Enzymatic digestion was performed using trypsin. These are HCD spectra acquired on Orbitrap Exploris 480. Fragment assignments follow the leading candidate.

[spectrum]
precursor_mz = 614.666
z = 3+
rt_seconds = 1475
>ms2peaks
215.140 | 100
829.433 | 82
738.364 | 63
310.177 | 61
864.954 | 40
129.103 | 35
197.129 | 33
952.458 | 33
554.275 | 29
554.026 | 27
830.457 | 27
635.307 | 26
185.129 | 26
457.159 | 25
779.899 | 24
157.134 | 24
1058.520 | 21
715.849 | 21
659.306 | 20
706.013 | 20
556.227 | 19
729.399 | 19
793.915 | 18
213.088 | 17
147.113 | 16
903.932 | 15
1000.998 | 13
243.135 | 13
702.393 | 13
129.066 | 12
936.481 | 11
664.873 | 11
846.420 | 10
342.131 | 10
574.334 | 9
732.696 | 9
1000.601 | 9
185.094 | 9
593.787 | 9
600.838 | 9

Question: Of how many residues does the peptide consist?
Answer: A total of 18 residues.

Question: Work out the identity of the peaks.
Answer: y6 at 574.334, y7 at 702.393, y10 at 1000.601, y12 2+ at 600.838, y13 2+ at 664.873, y14 2+ at 729.399, y15 2+ at 793.915, y16 2+ at 829.433, y17 2+ at 864.954, b2 at 185.129, a2 at 157.134

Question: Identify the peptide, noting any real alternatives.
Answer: IAAEEQAEAVKQAVAASR 0.99

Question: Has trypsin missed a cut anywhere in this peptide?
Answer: 1 (after K11).